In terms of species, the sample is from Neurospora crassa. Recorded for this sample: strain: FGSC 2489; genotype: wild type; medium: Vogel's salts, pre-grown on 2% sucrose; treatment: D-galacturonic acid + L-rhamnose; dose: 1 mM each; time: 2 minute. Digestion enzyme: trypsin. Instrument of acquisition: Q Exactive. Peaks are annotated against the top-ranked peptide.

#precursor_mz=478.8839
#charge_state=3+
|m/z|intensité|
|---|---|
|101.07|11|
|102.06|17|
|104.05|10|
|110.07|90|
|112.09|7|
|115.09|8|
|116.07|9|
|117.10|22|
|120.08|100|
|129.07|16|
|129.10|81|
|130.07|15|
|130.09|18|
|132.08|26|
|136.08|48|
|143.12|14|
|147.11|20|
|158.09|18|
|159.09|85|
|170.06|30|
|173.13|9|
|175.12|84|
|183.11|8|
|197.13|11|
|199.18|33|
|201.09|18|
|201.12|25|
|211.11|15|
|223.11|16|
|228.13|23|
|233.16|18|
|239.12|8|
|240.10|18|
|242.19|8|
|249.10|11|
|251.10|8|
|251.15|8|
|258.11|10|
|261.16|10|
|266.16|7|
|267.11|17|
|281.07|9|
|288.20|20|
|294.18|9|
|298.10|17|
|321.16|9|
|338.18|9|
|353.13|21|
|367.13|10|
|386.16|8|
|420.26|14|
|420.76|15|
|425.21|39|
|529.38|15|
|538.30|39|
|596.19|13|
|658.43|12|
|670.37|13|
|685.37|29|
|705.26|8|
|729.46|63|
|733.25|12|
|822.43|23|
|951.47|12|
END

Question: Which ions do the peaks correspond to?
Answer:
m/z 102.06: imm(E)
m/z 110.07: imm(H)
m/z 112.09: imm(R-NH3)
m/z 120.08: imm(F)
m/z 136.08: imm(Y)
m/z 158.09: y1-NH3
m/z 159.09: imm(W)
m/z 173.13: internal LS-CO
m/z 175.12: y1
m/z 183.11: internal LS-H2O
m/z 201.12: internal LS
m/z 223.11: internal SY-CO
m/z 233.16: internal FL-CO
m/z 239.12: internal HE-CO
m/z 249.10: internal HE-H2O
m/z 251.10: internal SY
m/z 261.16: internal FL
m/z 267.11: internal HE
m/z 298.10: internal C(+57.02)H
m/z 321.16: y2-NH3
m/z 338.18: y2
m/z 425.21: y3
m/z 538.30: y4
m/z 685.37: y5
m/z 822.43: y6
m/z 951.47: y7

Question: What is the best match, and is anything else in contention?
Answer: WC(+57.02)HEHFLSYR (confidence 0.99)

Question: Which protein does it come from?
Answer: RNA helicase (NCU01612, Q1K557), residues 615 to 624.